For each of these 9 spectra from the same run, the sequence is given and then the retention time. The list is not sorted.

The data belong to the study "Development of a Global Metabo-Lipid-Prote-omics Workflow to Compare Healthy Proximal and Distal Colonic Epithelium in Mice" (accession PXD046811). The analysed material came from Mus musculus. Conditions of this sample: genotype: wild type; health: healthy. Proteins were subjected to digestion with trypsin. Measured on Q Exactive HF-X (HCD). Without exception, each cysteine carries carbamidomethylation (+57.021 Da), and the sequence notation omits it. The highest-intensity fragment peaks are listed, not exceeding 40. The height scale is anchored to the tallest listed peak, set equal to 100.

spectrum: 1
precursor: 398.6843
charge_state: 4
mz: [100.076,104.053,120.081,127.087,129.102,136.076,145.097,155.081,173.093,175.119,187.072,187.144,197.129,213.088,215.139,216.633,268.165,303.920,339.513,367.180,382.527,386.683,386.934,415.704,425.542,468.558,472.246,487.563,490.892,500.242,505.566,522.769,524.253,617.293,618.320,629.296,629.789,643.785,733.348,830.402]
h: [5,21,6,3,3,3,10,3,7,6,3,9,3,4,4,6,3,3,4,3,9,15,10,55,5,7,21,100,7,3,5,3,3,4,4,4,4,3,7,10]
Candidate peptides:
1) MGEEERERAEAER (90%)
Fragment ions:
imm M: 104.053
y1: 175.119
internal-GE: 187.072
y8(3+): 339.513
y9(3+): 382.527
y10(3+): 425.542
y11(3+): 468.558
y12(3+): 487.563
y10-17(2+): 629.296
Recorded at 31.2 min

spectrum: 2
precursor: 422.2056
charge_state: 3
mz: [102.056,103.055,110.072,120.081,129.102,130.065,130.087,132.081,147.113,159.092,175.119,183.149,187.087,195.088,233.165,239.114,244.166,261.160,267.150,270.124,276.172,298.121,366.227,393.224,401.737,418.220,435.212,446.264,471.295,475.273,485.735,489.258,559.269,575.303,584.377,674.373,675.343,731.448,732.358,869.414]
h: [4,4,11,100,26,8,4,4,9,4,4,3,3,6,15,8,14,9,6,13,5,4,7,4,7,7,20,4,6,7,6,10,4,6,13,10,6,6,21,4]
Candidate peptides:
1) FFTHGWAGWR (99%)
Fragment ions:
imm H: 110.072
imm F: 120.081
imm W: 159.092
y1: 175.119
internal-HG: 195.088
internal-TH: 239.114
a2: 267.150
y3: 418.220
y7(2+): 435.212
y8(2+): 485.735
y4: 489.258
y9(2+): 559.269
y5: 675.343
y6: 732.358
y7: 869.414
Recorded at 76.5 min

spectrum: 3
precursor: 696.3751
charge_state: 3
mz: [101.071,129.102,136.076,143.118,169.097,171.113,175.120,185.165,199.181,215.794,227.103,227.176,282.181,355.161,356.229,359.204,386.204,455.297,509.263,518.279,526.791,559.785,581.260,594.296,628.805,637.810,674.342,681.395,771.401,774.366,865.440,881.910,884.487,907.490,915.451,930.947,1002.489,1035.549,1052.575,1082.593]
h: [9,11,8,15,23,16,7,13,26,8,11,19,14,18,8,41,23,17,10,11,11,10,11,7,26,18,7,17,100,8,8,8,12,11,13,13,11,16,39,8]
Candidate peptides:
1) VAGKVPEPEQPALPSLDPSR (99%)
Fragment ions:
imm Q: 101.071
a2: 143.118
internal-PA: 169.097
b2: 171.113
y1: 175.120
internal-PE: 227.103
internal-PAL: 282.181
internal-PEQ: 355.161
b4: 356.229
y3: 359.204
y7(2+): 386.204
b5: 455.297
b10(2+): 518.279
y10(2+): 526.791
internal-PEPEQ: 581.260
y6: 674.342
b7: 681.395
y7: 771.401
y8: 884.487
b9: 907.490
b10: 1035.549
y10: 1052.575
Recorded at 72.6 min

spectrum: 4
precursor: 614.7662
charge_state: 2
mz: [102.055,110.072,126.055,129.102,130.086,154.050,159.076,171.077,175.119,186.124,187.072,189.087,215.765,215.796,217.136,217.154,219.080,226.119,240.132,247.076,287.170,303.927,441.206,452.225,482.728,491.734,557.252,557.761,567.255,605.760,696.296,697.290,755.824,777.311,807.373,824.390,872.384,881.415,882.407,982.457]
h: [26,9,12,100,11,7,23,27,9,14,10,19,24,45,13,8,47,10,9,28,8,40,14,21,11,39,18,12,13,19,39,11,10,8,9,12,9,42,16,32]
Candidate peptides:
1) DMTGKEDNYR (99%)
Fragment ions:
imm E: 102.055
internal-TG: 159.076
y1: 175.119
internal-GK: 186.124
a2: 219.080
b2: 247.076
internal-TGK: 287.170
y7(2+): 441.206
y3: 452.225
y8-18(2+): 482.728
y8(2+): 491.734
y9(2+): 557.252
y4: 567.255
parent-18(2+): 605.760
y5: 696.296
b7: 777.311
y6-17: 807.373
y6: 824.390
y7: 881.415
y8: 982.457
Recorded at 29.1 min

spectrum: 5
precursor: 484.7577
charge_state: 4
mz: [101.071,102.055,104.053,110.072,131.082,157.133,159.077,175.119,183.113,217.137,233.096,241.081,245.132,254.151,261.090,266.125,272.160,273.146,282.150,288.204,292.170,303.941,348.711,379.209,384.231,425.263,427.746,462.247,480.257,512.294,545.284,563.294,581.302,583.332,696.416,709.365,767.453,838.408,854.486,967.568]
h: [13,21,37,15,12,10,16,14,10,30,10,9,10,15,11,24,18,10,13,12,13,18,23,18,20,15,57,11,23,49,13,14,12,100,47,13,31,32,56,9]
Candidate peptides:
1) GAHLTTQEMLSALASHIR (99%)
Fragment ions:
a2: 101.071
imm E: 102.055
imm M: 104.053
imm H: 110.072
internal-SA-28: 131.082
internal-SA: 159.077
y1: 175.119
internal-ML-28: 217.137
internal-EM-28: 233.096
internal-ML: 245.132
internal-LSA-18: 254.151
internal-EM: 261.090
b3: 266.125
internal-LSA: 272.160
b6-18(2+): 282.150
y2: 288.204
y5(2+): 292.170
y6(2+): 348.711
b4: 379.209
y7(2+): 384.231
y3: 425.263
y8(2+): 427.746
b5-18: 462.247
b5: 480.257
y4: 512.294
b6-18: 563.294
b6: 581.302
y5: 583.332
y6: 696.416
b7: 709.365
y7: 767.453
b8: 838.408
y8: 854.486
y9: 967.568
Recorded at 94.8 min

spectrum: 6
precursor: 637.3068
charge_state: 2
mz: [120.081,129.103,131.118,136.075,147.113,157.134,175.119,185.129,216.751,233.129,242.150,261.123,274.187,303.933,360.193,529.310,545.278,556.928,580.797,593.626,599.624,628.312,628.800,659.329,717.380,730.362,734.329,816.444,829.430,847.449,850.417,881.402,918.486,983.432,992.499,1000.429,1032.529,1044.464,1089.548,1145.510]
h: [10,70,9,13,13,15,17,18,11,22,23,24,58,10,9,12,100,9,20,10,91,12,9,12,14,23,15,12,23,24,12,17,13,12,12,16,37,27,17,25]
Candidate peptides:
1) KTYFSEEDVR (99%)
Fragment ions:
imm F: 120.081
imm Y: 136.075
y1: 175.119
y2: 274.187
parent-17(2+): 628.800
y6: 734.329
y7: 881.402
b8: 1000.429
y8: 1044.464
y9: 1145.510
Recorded at 46.8 min

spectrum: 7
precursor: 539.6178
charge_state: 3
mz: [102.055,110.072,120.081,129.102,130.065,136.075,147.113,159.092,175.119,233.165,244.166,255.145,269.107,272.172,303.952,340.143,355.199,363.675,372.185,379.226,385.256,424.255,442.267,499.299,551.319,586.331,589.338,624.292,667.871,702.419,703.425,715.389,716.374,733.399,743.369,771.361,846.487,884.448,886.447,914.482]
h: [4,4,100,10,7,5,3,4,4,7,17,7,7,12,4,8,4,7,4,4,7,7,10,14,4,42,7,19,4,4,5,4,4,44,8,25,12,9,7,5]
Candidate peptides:
1) MHAINGFLFSNLPR (99%)
Fragment ions:
imm H: 110.072
imm F: 120.081
y1: 175.119
y2-17: 255.145
b2: 269.107
y2: 272.172
b3: 340.143
y3: 385.256
y4: 499.299
y5: 586.331
b6: 624.292
y6-18: 715.389
y6-17: 716.374
y6: 733.399
a7: 743.369
b7: 771.361
y7: 846.487
b8: 884.448
Recorded at 93.0 min

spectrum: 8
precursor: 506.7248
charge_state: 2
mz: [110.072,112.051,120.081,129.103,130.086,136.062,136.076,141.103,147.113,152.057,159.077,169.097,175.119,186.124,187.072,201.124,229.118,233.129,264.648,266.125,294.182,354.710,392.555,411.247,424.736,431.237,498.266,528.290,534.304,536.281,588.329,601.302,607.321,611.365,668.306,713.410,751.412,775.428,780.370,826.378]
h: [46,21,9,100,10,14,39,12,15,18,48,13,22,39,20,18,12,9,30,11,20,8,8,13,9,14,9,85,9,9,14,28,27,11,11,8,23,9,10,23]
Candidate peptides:
1) DAGTCVDFK (99%)
Fragment ions:
imm F: 120.081
y1-18: 129.103
y1-17: 130.086
y1: 147.113
a2: 159.077
b2: 187.072
y2: 294.182
y5: 668.306
y7: 826.378
Further peaks fit a co-eluting peptide: DLIHGAPVGKPAANR, charge 3, m/z 505.95; its peaks: y1 175.119, b2 229.118, y4 431.237, y5 528.290, b5 536.281, b6 607.321, y7 713.410
Recorded at 45.7 min

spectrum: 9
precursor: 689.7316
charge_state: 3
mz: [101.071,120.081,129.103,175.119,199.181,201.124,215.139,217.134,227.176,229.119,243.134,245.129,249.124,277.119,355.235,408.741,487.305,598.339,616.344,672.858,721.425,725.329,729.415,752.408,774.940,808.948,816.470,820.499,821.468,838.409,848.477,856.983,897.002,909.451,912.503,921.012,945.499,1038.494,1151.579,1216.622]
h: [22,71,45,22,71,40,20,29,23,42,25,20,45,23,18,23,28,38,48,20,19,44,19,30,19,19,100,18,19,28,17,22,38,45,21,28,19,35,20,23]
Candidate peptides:
1) LIQALALKGDVESIEAIQR (99%)
Fragment ions:
imm Q: 101.071
y1: 175.119
a2: 199.181
internal-SI: 201.124
internal-IE-28: 215.139
b2: 227.176
internal-VE: 229.119
internal-IE: 243.134
b3: 355.235
y4: 487.305
y5-18: 598.339
y5: 616.344
y12(2+): 672.858
y15(2+): 821.468
y16-17(2+): 848.477
y16(2+): 856.983
y17-17(2+): 912.503
y17(2+): 921.012
y8: 945.499
y11: 1216.622
Recorded at 92.5 min